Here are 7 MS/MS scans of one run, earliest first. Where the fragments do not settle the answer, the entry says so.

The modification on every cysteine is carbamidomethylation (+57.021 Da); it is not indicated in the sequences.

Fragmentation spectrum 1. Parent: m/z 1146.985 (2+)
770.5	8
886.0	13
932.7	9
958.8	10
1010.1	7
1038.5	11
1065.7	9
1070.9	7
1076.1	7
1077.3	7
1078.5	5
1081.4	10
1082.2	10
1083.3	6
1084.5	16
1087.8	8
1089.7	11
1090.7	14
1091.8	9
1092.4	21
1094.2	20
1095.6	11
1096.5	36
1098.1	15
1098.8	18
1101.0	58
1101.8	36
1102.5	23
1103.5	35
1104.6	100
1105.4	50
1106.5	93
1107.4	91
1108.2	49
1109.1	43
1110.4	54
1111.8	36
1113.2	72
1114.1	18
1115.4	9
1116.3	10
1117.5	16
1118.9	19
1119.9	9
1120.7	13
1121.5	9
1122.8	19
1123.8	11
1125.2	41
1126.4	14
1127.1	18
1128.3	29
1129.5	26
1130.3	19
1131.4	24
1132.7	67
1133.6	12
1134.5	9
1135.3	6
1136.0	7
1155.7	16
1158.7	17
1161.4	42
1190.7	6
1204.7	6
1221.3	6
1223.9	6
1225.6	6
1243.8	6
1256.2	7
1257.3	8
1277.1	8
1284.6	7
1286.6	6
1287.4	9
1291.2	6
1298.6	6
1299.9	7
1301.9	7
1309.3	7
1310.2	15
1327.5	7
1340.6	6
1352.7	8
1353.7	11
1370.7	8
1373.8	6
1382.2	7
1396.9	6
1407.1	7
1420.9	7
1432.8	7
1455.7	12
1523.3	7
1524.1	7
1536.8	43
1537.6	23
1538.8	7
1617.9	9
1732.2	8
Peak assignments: -
Proposed peptides: unknown

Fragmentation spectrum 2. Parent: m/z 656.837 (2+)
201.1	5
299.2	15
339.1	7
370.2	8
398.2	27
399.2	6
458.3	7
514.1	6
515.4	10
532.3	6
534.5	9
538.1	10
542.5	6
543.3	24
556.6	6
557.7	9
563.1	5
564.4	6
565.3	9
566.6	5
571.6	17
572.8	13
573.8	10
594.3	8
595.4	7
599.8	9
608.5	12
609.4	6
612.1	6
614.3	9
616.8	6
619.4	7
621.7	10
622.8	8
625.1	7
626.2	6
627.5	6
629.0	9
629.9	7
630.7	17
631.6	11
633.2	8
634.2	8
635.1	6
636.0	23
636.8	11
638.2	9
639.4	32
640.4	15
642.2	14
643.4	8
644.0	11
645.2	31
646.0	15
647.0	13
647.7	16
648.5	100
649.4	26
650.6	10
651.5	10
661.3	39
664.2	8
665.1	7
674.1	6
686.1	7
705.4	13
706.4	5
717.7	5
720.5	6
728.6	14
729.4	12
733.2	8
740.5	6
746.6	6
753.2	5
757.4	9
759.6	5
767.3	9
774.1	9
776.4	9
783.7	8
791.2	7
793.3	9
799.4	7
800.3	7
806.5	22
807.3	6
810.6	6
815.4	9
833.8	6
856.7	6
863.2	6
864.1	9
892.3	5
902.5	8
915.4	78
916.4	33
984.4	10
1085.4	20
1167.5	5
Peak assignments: {"705.4": "y6", "915.4": "y8 +PL", "458.3": "y8++", "299.2": "b3 +VAQ", "398.2": "b4 +V", "608.5": "b6 +PL", "370.2": "a4", "399.2": "b4 M+1", "609.4": "b6 M+1", "706.4": "y6 M+1", "916.4": "y8 M+1"}
Proposed peptides: {"VAQVPLGPECSR": "fair, 65%"}

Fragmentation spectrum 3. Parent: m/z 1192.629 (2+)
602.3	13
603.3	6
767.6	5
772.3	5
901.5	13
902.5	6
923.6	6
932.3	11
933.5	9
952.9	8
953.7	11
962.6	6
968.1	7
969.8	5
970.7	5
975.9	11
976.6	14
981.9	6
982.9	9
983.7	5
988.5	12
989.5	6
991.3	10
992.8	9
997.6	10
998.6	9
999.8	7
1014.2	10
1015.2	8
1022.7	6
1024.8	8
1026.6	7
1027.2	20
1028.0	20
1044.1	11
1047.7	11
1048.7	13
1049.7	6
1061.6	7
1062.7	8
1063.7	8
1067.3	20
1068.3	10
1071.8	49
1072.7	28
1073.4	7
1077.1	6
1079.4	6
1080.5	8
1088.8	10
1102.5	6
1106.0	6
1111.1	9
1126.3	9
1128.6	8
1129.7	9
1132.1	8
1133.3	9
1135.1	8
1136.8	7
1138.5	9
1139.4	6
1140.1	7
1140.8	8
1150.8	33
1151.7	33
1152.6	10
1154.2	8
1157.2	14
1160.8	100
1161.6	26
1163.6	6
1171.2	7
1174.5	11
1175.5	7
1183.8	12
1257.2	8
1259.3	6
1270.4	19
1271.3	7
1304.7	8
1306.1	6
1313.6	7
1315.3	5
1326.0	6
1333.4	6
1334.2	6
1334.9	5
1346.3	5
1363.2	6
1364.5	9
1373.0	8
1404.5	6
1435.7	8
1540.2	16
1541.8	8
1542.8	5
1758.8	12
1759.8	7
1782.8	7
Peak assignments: {"602.3": "y5", "901.5": "y8 +AID", "1758.8": "y16", "1782.8": "b17", "1128.6": "y10-NH3", "1150.8": "b11-H2O", "1183.8": "precursor-H2O++", "603.3": "y5 M+1", "902.5": "y8 M+1", "1759.8": "y16 M+1"}
Proposed peptides: {"ILLQGTPVAQM[+15.9949]AEDAIDGERLK": "fair, 65%"}

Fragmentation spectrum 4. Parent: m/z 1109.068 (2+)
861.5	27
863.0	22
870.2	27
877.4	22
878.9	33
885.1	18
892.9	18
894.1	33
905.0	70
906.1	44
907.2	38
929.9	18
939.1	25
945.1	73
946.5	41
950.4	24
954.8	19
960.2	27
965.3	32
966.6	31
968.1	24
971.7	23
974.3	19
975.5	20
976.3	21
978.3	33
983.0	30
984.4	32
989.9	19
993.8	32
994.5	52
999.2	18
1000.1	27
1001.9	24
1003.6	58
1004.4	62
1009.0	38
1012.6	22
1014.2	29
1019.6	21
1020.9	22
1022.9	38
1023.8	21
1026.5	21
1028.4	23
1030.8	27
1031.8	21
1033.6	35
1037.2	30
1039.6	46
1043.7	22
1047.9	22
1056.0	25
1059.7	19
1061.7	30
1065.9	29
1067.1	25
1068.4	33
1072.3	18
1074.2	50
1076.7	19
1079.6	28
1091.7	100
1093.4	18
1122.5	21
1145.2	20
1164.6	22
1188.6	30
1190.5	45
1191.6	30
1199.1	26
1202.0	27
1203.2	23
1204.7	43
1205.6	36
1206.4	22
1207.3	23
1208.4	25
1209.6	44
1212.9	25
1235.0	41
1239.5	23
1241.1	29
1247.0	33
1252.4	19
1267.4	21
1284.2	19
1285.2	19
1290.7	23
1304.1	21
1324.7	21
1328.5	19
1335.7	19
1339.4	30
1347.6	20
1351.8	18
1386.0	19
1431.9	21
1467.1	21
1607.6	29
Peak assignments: -
Proposed peptides: unknown

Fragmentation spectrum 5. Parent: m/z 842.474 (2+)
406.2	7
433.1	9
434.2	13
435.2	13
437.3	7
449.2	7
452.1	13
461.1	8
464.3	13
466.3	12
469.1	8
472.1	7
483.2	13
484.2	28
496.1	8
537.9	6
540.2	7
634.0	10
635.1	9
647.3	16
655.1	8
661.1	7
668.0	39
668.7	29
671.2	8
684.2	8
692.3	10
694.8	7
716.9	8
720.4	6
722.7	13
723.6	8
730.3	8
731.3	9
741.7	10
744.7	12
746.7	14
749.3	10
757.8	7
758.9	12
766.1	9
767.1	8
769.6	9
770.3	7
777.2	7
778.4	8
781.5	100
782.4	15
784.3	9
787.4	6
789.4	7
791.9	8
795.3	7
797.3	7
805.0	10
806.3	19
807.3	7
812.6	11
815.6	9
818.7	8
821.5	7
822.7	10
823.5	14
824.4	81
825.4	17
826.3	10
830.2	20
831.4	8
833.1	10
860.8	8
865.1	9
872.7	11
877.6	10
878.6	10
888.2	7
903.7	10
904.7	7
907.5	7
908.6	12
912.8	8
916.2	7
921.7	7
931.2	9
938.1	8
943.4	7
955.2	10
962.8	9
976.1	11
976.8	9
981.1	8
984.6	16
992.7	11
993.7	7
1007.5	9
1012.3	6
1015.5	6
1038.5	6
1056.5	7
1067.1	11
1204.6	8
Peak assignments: -
Proposed peptides: not identified

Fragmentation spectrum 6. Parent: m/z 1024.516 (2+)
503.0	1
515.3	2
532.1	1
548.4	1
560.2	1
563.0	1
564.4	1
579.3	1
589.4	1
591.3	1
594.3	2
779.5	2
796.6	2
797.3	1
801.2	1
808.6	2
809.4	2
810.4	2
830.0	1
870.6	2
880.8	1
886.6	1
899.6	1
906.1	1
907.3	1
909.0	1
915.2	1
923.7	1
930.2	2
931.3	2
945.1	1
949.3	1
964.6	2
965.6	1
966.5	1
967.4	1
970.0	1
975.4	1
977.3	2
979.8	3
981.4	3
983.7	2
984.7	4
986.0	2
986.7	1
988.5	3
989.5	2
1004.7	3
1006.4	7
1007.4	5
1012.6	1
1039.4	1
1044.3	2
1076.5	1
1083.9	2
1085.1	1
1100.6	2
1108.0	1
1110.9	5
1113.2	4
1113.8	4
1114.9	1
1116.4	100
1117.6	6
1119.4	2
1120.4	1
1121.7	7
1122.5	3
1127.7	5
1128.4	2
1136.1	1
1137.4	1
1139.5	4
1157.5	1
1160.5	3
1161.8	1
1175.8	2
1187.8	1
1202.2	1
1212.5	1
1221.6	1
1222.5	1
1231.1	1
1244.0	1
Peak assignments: -
Proposed peptides: no reliable match

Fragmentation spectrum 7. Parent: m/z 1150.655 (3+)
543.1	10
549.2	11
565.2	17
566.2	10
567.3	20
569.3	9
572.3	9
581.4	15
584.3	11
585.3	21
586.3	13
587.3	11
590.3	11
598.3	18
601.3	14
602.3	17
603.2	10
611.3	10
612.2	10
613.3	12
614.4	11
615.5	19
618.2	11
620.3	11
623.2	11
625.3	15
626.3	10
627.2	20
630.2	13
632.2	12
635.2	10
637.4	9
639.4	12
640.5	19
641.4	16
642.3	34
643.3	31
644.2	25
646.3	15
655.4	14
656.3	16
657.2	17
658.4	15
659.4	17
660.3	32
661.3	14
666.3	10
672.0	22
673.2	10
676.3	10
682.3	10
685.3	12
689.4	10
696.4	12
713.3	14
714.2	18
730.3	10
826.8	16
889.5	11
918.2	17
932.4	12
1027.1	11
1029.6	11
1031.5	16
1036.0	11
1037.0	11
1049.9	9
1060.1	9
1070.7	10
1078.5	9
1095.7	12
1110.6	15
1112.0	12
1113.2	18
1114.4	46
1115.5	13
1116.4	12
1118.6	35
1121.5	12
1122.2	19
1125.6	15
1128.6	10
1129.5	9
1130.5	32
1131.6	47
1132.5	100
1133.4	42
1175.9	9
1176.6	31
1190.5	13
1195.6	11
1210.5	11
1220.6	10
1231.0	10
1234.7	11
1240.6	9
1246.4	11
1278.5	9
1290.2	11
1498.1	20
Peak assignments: -
Proposed peptides: unknown

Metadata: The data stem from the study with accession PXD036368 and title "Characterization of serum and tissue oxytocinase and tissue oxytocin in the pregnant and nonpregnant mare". The sample originates from Equus caballus. The sample was digested using trypsin. For these measurements the instrument was Orbitrap Fusion. Expect fragment mass errors of up to 0.5 m/z.